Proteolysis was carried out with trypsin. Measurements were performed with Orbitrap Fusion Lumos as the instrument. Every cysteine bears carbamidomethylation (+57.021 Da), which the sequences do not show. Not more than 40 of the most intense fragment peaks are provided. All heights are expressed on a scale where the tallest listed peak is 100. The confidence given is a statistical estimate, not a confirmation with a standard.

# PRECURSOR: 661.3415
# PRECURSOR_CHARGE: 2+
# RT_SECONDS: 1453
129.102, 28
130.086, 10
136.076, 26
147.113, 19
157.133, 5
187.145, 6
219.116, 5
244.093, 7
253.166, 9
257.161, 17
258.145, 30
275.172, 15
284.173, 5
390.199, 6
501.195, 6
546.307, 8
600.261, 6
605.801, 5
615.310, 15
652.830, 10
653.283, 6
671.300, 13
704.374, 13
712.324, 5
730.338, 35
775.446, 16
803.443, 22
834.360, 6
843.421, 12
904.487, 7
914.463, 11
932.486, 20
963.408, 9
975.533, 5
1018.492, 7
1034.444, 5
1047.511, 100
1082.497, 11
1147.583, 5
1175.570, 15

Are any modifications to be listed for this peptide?
The answer is no.

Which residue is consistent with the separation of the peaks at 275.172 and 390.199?
The peaks are 115.027 apart, matching aspartate (D) with residue mass 115.027.

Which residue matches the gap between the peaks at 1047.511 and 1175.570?
The residue matching the gap of 128.059 is glutamine (Q), residue mass 128.059.

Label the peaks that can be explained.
{"y1": 147.113, "y2": 275.172, "y3": 390.199, "b4": 546.307, "b6": 704.374, "b7": 803.443, "b8": 932.486, "b9": 1047.511, "b10": 1175.570, "y1-H2O": 129.102, "y1-NH3": 130.086, "y2-H2O": 257.161, "y2-NH3": 258.145, "b2-NH3": 253.166, "a7": 775.446, "a8": 904.487, "a10": 1147.583, "prec-NH3 2+": 652.830, "internal DQ": 244.093}

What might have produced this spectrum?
{"LRFESAVEDQK": "firm"}

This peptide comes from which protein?
Flagellin biosynthesis protein FlgD (Fjoh_4068, A5FCJ7), residues 113 to 123.

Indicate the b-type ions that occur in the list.
b4, b6, b7, b8, b9 and b10.

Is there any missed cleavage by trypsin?
The enzyme failed to cut after R2, giving a count of 1.

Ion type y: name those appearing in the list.
y1, y2 and y3.